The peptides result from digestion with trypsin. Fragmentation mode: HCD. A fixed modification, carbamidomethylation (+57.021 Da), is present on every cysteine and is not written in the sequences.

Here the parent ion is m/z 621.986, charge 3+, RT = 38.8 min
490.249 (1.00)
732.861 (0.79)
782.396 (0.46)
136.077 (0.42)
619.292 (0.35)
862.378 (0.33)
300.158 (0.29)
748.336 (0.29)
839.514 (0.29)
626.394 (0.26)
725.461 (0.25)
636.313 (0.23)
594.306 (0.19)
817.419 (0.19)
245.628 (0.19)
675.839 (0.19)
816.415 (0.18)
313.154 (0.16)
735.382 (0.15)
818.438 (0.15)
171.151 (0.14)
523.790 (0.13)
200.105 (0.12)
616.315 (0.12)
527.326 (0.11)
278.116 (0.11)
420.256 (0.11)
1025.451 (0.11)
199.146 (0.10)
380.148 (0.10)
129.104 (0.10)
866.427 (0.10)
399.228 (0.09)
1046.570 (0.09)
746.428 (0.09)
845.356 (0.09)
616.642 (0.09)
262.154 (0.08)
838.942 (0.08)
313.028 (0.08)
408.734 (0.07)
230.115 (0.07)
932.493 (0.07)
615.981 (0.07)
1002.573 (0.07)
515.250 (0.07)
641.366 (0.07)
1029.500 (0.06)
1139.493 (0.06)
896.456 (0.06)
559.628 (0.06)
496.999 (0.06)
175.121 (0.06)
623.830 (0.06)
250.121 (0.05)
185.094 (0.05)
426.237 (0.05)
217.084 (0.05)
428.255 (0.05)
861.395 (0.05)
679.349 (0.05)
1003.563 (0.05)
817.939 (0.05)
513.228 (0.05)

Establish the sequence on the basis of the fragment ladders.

For precursor m/z 621.986 and charge 3+: neutral mass 1862.936 Da.

The y series is read from the C-terminus and starts from water plus a proton (19.018):
y1 175.121: +156.103 = R
y2 262.154: +87.033 = S
y4 490.249: +228.095 = a gap consistent with D + L/I, or E + V, or M + P, or N + N
y5 619.292: +129.043 = E
y6 748.336: +129.044 = tentatively E
y7 862.378: +114.042 = N
y8 1025.451: +163.073 = Y
y9 1139.493: +114.042 = N
Gap between the last y ion and the whole peptide (MH+): 724.45 = an open gap

b ladder, read from the N-terminal end, beginning with a proton (1.007):
b2 199.146: +198.139 = tentatively V + V
b? 626.394: +427.248 = an open gap
b? 725.461: +99.067 = V
b? 839.514: +114.053 = N
b? 1002.573: +163.059 = Y

Sequence with mass gaps: [198.139][427.248]VNYN[129.044]E[228.095]SR.

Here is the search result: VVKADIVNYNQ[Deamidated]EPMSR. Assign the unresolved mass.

198.139: VV, 198.137 by calculation
427.248: KADI, 427.243 by calculation
129.044: Q[Deamidated], 129.043 by calculation
228.095: PM, 228.093 by calculation
Total: 1862.920 Da calculated, 1862.936 Da from the precursor.

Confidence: confident, 98%
Peak annotations: 136.077 [imm(Y)], 171.151 [a(2)], 175.121 [y(1)], 199.146 [b(2)], 245.628 [y(4)²⁺], 250.121 [int(NY-CO)], 262.154 [y(2)], 278.116 [int(NY)], 300.158 [int(ADI)], 399.228 [int(ADIV)], 420.256 [b(8)²⁺], 428.255 [int(KADI)], 490.249 [y(4)], 513.228 [y(8)²⁺], 615.981 [prec-H2O³⁺], 616.315 [prec-NH3³⁺], 619.292 [y(5)], 626.394 [b(6)], 679.349 [b(12)-NH3²⁺], 725.461 [b(7)], 748.336 [y(6)], 839.514 [b(8)], 845.356 [y(7)-NH3], 862.378 [y(7)], 1002.573 [b(9)], 1025.451 [y(8)], 1139.493 [y(9)]